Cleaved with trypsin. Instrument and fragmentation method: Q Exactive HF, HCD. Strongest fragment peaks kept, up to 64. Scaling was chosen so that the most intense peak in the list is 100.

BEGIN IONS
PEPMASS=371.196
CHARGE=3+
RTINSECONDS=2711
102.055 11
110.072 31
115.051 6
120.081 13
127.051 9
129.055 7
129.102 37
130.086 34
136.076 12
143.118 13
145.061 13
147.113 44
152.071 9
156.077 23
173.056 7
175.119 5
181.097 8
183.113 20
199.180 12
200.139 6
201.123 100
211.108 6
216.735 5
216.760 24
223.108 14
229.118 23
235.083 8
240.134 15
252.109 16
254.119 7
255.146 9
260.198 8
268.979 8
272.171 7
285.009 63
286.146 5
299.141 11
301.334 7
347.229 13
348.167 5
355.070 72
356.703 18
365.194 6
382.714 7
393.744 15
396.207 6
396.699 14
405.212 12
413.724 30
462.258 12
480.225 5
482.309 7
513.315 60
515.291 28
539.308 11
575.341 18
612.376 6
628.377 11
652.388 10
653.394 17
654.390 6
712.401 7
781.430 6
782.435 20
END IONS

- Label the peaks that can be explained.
  110.072 -> H immonium; 129.102 -> y1-H2O; 130.086 -> y1-NH3; 145.061 -> a2; 147.113 -> y1; 173.056 -> b2; 260.198 -> y2; 347.229 -> y3; 356.703 -> y6^2+; 365.194 -> p-H2O^3+; 405.212 -> y7-NH3^2+; 413.724 -> y7^2+; 462.258 -> y4; 480.225 -> int NHLD; 575.341 -> y5; 712.401 -> y6

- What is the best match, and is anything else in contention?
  {"DGLNHLDSLK": "99%"}

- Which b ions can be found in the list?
  b2.